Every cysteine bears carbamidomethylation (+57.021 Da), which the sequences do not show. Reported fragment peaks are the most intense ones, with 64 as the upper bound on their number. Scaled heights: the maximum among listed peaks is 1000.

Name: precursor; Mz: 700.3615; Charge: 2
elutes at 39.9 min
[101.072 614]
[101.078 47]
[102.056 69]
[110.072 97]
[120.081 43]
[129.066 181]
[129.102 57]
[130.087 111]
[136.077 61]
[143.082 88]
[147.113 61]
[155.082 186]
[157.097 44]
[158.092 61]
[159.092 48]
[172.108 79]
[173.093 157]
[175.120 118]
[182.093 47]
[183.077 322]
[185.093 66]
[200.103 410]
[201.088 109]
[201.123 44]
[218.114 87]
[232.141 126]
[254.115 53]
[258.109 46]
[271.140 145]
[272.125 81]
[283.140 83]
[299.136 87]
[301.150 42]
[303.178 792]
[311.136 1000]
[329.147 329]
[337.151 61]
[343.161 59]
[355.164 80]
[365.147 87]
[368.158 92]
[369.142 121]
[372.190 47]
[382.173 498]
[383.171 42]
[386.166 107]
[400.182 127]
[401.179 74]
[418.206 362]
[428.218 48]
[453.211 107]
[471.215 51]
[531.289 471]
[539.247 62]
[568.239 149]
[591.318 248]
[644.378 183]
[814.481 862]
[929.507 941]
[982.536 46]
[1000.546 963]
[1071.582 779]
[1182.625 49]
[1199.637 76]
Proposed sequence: EAQAADLGIIDAGR (prob. 99%)
PTMs: none
Chemical formula: C58H98N18O22
Theoretical neutral mass: 1398.7103 Da
Share of listed intensity explained: 84%
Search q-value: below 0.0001
Protein match: Pre-mRNA-splicing factor ISY1 (FUG_LOCUS431532, A0A4E9EEZ0)
Residues: 25-38
Measured neutral mass: 1398.708 Da
Marked peaks:
- 175.120: y1
- 232.141: y2
- 303.178: y3
- 418.206: y4
- 531.289: y5
- 644.378: y6
- 814.481: y8
- 929.507: y9
- 1000.546: y10
- 1071.582: y11
- 1199.637: y12
- 201.088: b2
- 329.147: b3
- 400.182: b4
- 158.092: y1-NH3
- 401.179: y4-NH3
- 1182.625: y12-NH3
- 591.318: y12-H2O++
- 183.077: b2-H2O
- 311.136: b3-H2O
- 382.173: b4-H2O
- 453.211: b5-H2O
- 568.239: b6-H2O
- 102.056: a1
- 173.093: a2
- 301.150: a3
- 372.190: a4
- 129.066: AG internal
- 143.082: AA internal
- 172.108: AQ-CO internal
- 200.103: AQ internal
- 258.109: AAD internal
- 271.140: AQA internal
- 386.166: QAAD internal
- 101.072: imm. Q

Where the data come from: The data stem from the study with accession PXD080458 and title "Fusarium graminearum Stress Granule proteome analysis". The sample under study is from Fusarium graminearum. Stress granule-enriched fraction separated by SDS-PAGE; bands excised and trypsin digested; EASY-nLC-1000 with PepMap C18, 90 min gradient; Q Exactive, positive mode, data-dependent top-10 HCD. The sample: extract: stress granule-enriched fraction. Digestion: trypsin. Spectra from Q Exactive.